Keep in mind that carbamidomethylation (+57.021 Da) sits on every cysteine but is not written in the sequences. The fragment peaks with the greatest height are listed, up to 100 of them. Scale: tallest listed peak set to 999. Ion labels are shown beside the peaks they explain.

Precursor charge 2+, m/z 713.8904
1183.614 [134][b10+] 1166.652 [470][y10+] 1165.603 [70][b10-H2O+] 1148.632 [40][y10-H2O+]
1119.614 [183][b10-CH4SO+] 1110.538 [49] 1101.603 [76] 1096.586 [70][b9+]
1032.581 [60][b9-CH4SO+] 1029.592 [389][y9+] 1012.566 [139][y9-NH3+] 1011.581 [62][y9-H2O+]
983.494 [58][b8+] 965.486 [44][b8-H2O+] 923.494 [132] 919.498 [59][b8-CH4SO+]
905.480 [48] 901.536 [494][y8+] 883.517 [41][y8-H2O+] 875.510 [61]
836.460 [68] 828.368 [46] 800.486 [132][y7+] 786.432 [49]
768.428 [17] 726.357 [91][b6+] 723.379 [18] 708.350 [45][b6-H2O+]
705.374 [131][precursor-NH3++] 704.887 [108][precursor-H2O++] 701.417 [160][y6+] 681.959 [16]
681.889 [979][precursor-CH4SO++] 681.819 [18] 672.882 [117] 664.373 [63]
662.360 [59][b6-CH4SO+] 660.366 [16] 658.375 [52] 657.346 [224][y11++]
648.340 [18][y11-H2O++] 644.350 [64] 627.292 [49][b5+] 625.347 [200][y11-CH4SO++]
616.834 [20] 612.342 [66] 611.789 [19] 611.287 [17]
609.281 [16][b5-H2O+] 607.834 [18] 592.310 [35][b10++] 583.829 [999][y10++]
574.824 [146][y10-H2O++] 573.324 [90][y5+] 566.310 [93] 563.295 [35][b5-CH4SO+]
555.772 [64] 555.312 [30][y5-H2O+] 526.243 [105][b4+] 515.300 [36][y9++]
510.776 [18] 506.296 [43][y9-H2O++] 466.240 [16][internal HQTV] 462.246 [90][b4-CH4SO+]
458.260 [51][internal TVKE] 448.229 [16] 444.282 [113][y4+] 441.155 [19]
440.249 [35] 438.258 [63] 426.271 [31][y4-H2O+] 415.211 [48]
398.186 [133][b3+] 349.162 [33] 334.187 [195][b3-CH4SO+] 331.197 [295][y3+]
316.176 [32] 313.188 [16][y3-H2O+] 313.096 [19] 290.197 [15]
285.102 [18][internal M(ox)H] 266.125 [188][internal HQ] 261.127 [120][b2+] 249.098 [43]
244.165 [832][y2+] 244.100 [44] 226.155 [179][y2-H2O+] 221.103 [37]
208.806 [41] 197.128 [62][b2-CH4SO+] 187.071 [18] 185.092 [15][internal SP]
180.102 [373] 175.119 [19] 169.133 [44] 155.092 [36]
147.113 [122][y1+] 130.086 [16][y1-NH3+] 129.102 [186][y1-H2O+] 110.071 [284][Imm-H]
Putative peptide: IM(ox)HQTVKELSPK 99%
PTMs: oxidation on M2
Molecular formula: C62H107N17O19S
Calculated mass: 1425.7650 Da
Error: +0.9 ppm
Matched intensity: 81%
Bonds covered: 11 of 11
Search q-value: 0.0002
Protein's organism: Homo sapiens
Observed mass: 1425.766 Da
Residues the ladder does not order: none

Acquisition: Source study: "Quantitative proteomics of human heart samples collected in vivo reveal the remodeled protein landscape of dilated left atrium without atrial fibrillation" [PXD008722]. organism=Homo sapiens. Experimental condition: material: right atrium biopsy; clinical group: mitral valve regurgitation; fraction: 1. Protein digestion was performed with trypsin. Acquisition: HCD on Q Exactive.